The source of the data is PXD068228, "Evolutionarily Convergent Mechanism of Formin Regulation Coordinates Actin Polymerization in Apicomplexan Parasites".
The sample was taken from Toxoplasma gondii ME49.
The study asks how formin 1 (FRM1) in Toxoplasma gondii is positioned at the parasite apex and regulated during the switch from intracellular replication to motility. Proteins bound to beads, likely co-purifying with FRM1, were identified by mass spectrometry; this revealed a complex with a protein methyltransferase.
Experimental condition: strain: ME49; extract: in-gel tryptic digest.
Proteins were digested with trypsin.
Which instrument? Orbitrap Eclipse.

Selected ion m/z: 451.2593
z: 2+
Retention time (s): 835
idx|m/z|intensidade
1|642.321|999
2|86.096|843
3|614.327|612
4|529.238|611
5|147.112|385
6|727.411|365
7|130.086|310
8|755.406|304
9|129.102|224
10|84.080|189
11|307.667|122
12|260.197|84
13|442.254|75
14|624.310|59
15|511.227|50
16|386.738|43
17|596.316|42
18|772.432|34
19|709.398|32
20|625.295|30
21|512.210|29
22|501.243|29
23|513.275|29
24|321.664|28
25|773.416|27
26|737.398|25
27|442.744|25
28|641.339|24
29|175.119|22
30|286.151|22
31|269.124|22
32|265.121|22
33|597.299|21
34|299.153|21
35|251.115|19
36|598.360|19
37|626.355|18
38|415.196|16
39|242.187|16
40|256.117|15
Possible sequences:
1) ERENLIK	99%
PTMs: none
Formula: C38H68N12O13
Calculated monoisotopic mass: 900.5029 Da
Mass error: +1.3 ppm
Matched intensity: 93%
Cleavages seen: 6 of 6
Organism: Toxoplasma gondii
Observed mass: 900.504 Da
Fragment matches: b5 = 642.321; imm(L/I) = 86.096; a5 = 614.327; b4 = 529.238; y1 = 147.112; a6 = 727.411; y1-NH3 = 130.086; b6 = 755.406; y1-H2O = 129.102; imm(K-NH3) = 84.080; y2 = 260.197; p-H2O^2+ = 442.254; b5-H2O = 624.310; b4-H2O = 511.227; y6^2+ = 386.738; b5-NH3 = 625.295; b4-NH3 = 512.210; a4 = 501.243; internal RENL = 513.275; b5^2+ = 321.664; b6-H2O = 737.398; p-NH3^2+ = 442.744; b2 = 286.151; b2-NH3 = 269.124; b4^2+ = 265.121; y5-H2O = 598.360; b3 = 415.196; y2-H2O = 242.187; b4-H2O^2+ = 256.117